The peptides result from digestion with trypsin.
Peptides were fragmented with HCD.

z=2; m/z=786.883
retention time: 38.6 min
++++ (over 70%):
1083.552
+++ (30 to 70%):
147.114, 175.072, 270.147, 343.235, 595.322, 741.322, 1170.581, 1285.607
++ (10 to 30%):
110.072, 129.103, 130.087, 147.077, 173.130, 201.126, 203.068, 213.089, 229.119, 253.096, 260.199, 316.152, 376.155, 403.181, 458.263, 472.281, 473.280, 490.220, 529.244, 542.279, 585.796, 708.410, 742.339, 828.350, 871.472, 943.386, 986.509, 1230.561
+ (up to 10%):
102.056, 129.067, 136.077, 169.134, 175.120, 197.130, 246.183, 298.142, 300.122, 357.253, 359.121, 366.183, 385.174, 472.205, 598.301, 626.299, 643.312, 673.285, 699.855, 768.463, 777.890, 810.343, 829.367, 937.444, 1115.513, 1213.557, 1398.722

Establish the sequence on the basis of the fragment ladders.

The 2+ precursor ion, m/z 786.883, has neutral mass 1571.751 Da.

Stepping through the y ions from the C-terminus, beginning from water plus a proton (19.018):
y1 147.114: +128.096 = K
y2 246.183: +99.069 = V
y3 343.235: +97.052 = P
y4 458.263: +115.028 = D
y5 595.322: +137.059 = H
y6 708.410: +113.088 = L/I
y7 871.472: +163.062 = Y
y8 986.509: +115.037 = D
y9 1083.552: +97.043 = P
y10 1170.581: +87.029 = S
y11 1285.607: +115.026 = D
Final y -> MH+: 287.15 = a gap that may be M + R (this step gives no order)

b series, N-terminal end first, starting from the mass of a proton (1.007):
b2 175.072: +174.065 = a gap that may be A + C, or S + S (this step gives no order)
b4 403.181: +228.109 = a gap that may be D + L/I, or E + V, or M + P (this step gives no order)
b5 490.220: +87.039 = S
b 1115.513: +625.293 = a gap, left open

Between the cleavages of b 175.072 and y 1285.607, by the precursor mass: 113.09 = L/I

These steps get as far as <174.065>LDSPDYLHDPVK, leaving the gaps open. L is written for L/I.

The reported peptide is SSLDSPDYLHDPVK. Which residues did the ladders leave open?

SS accounts for the 174.065 gap (calc. 174.064).
The whole peptide comes to 1571.747 Da, against 1571.751 measured.

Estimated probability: 0.99
Peaks accounted for: y9 at 1083.552 | y3 at 343.235 | y11 at 1285.607 | PDYLHD internal at 741.322 | b2 at 175.072 | y10 at 1170.581 | b3-H2O at 270.147 | y5 at 595.322 | y1 at 147.114 | y7 at 871.472 | y10²⁺ at 585.796 | SLD internal at 316.152 | y9²⁺ at 542.279 | a2 at 147.077 | y4 at 458.263 | b4 at 403.181 | LD internal at 229.119 | y6 at 708.410 | y1-NH3 at 130.087 | SL internal at 201.126 | DS internal at 203.068 | y1-H2O at 129.103 | y8 at 986.509 | PD internal at 213.089 | Imm-H at 110.072 | SL-CO internal at 173.130 | HD internal at 253.096 | DYLH internal at 529.244 | PDY internal at 376.155 | b5 at 490.220 | Imm-Y at 136.077 | PDYLH internal at 626.299 | b4-H2O at 385.174 | y11²⁺ at 643.312 | PV-CO internal at 169.134 | DSP internal at 300.122 | y2 at 246.183 | PV internal at 197.130 | b5-H2O at 472.205 | b10 at 1115.513 | SLD-H2O internal at 298.142 | y12²⁺ at 699.855